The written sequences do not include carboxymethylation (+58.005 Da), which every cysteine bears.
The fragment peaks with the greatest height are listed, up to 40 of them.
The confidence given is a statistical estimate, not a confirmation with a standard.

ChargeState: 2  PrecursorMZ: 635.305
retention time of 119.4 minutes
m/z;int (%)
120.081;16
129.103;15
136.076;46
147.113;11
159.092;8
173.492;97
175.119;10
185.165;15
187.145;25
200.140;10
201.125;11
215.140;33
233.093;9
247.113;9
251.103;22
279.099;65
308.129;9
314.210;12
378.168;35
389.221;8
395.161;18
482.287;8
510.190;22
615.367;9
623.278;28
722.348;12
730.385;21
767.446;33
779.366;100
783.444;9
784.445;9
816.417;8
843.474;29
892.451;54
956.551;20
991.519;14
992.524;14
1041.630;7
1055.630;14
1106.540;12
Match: YDVLGVIDSCK
Confidence in the match: 99%
Lower-ranked matches: none
Modified residues: only the fixed ones; Formula: C55H88N12O20S; Backbone bonds with an ion: 10 of 10; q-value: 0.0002; Protein's organism: Homo sapiens; Measured neutral mass: 1268.595 Da; Order taken from the database: none
What each peak is: y1-H2O+ = 129.103, immonium Y = 136.076, y1+ = 147.113, a2+ = 251.103, b2+ = 279.099, y2+ = 308.129, b3+ = 378.168, y3+ = 395.161, y4+ = 510.190, y5+ = 623.278, y6+ = 722.348, y7+ = 779.366, y8+ = 892.451, y9+ = 991.519, y9+ M+1 = 992.524, y10+ = 1106.540

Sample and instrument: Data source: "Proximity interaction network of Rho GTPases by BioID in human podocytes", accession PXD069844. This sample is of Homo sapiens origin. The sample: material: immortalized podocytes, streptavidin pulldown; treatment: BioID bait Rac1; genotype: wild type. Protease for the digest: trypsin. Acquired on Orbitrap Fusion.